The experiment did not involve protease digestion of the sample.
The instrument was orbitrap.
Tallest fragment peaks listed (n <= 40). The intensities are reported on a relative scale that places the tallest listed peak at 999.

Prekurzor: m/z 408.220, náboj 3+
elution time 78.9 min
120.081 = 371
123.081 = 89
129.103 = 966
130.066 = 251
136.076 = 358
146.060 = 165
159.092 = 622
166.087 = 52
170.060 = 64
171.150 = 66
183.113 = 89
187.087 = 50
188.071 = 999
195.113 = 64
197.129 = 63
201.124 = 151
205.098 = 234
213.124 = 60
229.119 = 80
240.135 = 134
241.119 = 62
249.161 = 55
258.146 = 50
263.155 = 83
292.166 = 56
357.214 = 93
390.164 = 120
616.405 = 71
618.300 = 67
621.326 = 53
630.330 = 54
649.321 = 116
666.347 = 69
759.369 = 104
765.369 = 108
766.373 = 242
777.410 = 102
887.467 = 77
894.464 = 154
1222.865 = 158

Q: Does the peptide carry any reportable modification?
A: No modifications to list.

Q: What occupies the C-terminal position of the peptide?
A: Tryptophan, written W.

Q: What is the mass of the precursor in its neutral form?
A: 1221.638 Da = 3 × (m/z − 1.00728).

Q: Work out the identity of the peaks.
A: y1 = 205.098; b2 = 258.146; b3 = 357.214; b5 = 649.321; b6 = 777.410; y1-H2O = 187.087; b2-H2O = 240.135; b2-NH3 = 241.119; b7-H2O = 887.467; a5 = 621.326; immonium Y = 136.076; immonium W = 159.092

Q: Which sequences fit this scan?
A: KEVEYKQLW (99%)

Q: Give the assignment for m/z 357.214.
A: The peak at m/z 357.214 is b3: the first 3 residues (KEV), charge 1+.

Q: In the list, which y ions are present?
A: y1.

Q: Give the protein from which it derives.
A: SEC23-interacting protein (SEC23IP, Q9Y6Y8), residues 277 to 285.